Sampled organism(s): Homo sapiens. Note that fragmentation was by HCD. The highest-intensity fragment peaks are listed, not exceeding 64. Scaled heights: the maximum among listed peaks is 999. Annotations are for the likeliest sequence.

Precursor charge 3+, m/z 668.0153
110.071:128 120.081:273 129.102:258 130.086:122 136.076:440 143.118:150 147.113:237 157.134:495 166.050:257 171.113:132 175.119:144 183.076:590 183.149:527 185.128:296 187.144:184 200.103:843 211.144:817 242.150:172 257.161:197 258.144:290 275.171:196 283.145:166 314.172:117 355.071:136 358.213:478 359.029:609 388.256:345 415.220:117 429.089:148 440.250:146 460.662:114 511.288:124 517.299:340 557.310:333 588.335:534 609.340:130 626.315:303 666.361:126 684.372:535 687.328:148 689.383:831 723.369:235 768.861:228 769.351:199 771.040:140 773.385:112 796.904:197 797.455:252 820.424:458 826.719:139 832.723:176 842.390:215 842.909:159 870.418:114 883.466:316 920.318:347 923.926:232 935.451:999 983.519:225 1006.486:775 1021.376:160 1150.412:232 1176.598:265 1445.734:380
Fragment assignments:
147.113  y1
275.171  y2
388.256  y3
517.299  y4
588.335  y5
689.383  y6
820.424  y7
935.451  y8
1006.486  y9
1176.598  y11
1445.734  y14
723.369  y14++
796.904  y15++
200.103  b2
557.310  b5
883.466  b9
129.102  y1-H2O
130.086  y1-NH3
257.161  y2-H2O
258.144  y2-NH3
183.076  b2-NH3
143.118  int GL-CO
157.134  int LA-CO
171.113  int GL
183.149  int PL-CO
185.128  int LA
211.144  int PL
242.150  int LQ
314.172  int AEL
358.213  int PLF
415.220  int TAEL
440.250  int PTAGL
511.288  int PTAGLA
120.081  imm(F)
Proposed sequence: AQPLFPTAGLADMTAELQK
Assignment confidence: 0.99
PTMs: none | Formula: C89H144N22O28S | Calculated mass: 2001.0241 Da | Taxon: Homo sapiens | Residues whose order the peaks leave open: A1-Q2, P3-L4, P6-A8